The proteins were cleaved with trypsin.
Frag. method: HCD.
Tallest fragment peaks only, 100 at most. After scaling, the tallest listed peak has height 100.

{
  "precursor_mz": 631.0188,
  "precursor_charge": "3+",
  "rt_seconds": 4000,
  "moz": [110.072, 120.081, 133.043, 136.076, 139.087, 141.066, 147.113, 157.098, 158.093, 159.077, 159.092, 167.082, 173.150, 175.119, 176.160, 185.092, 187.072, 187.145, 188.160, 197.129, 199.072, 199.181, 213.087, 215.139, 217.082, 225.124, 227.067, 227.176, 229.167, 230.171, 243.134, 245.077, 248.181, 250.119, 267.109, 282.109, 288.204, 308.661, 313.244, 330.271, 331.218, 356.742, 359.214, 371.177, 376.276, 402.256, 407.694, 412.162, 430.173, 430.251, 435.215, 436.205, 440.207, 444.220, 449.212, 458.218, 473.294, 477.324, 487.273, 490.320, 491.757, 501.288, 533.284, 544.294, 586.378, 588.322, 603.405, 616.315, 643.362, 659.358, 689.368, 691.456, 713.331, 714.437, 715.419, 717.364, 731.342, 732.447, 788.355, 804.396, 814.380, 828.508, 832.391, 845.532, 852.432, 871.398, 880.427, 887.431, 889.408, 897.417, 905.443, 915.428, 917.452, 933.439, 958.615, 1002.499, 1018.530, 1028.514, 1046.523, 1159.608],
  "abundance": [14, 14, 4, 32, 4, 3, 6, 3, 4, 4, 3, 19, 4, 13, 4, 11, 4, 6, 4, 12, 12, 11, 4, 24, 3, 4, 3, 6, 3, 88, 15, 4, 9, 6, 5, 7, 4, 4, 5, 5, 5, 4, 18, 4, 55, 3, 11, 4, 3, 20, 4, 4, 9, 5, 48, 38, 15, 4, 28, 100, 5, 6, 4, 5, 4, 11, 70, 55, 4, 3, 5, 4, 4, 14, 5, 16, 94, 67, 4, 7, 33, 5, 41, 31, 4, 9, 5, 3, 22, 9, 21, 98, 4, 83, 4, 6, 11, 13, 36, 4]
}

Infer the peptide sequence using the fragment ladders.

The precursor's neutral mass is 1890.035 Da, given m/z 631.0188 and charge 3+.

The y series is read from the C-terminus and starts from water plus a proton (19.018):
y1 376.276: +357.258 = K(+229.16)
y2 490.320: +114.044 = N
y3 603.405: +113.085 = L/I
y4 732.447: +129.042 = E
y5 845.532: +113.085 = L/I
y6 958.615: +113.083 = L/I
Remainder from the last y ion to MH+: 932.43 = a gap (residues unknown)

With a proton (1.007) as the starting point, the b ladder from the N-terminus reads:
b1 359.214: +358.207 = E with the terminal +229.16
b2 430.251: +71.037 = A
b3 487.273: +57.022 = G
b4 616.315: +129.042 = E
b5 731.342: +115.027 = D
b6 832.391: +101.049 = T
b7 933.439: +101.048 = T
b8 1046.523: +113.084 = L/I
b9 1159.608: +113.085 = L/I

Calculated mass 1890.035 Da; matched peptide (+229.16)-EAGEDTTLIELNK(+229.16). Caveat: nothing in these steps tells L from I.

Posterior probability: 99%
Annotation:
* 376.276 = y1
* 490.320 = y2
* 603.405 = y3
* 732.447 = y4
* 845.532 = y5
* 958.615 = y6
* 359.214 = b1
* 430.251 = b2
* 487.273 = b3
* 616.315 = b4
* 731.342 = b5
* 832.391 = b6
* 933.439 = b7
* 1046.523 = b8
* 1159.608 = b9
* 473.294 = y2-NH3
* 586.378 = y3-NH3
* 714.437 = y4-H2O
* 715.419 = y4-NH3
* 828.508 = y5-NH3
* 713.331 = b5-H2O
* 814.380 = b6-H2O
* 915.428 = b7-H2O
* 1028.514 = b8-H2O
* 331.218 = a1
* 402.256 = a2
* 588.322 = a4
* 804.396 = a6
* 905.443 = a7
* 1018.530 = a8
* 159.077 = GE-CO internal
* 187.072 = GE internal
* 187.145 = TL-CO internal
* 197.129 = TL-H2O internal
* 199.072 = DT-H2O internal
* 199.181 = LI-CO internal
* 215.139 = TL internal
* 217.082 = DT internal
* 225.124 = IE-H2O internal
* 227.067 = ED-H2O internal
* 227.176 = LI internal
* 243.134 = IE internal
* 245.077 = ED internal
* 230.171 = intact tag